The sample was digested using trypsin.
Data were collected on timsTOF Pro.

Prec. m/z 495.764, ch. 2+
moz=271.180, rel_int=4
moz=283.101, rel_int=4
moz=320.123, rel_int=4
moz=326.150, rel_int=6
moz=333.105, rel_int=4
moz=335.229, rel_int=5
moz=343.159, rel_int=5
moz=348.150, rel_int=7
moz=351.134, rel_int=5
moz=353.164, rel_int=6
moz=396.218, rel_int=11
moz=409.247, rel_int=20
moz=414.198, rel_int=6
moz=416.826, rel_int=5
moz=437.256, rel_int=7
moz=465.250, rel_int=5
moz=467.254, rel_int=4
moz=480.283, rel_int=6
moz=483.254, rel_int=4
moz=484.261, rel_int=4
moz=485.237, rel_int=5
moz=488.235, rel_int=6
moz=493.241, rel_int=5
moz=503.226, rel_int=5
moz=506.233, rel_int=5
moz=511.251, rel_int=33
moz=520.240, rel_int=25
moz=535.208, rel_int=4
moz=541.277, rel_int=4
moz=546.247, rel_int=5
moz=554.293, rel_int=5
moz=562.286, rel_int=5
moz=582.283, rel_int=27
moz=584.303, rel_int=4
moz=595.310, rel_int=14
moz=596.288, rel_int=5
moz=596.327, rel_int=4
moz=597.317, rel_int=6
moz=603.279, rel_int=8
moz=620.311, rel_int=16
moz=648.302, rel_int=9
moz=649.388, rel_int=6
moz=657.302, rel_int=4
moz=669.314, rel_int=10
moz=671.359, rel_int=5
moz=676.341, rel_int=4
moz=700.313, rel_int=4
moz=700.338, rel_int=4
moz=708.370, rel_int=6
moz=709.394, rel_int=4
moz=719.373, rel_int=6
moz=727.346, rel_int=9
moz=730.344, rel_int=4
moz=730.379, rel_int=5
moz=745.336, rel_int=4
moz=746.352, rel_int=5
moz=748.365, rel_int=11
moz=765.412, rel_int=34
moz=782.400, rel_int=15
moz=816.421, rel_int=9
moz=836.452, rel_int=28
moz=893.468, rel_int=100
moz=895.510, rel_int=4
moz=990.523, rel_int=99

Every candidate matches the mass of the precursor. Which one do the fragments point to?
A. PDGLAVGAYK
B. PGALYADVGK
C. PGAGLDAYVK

PGAGLDAYVK, labeled C.

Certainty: confident, 99%
Labelled peaks: b5 (396.218), y3 (409.247), y4 (480.283), a6 (483.254), b6-H2O (493.241), b6 (511.251), a7 (554.293), b7 (582.283), y5 (595.310), b8-H2O (727.346), y7 (765.412), y8 (836.452), y9 (893.468), p (990.523)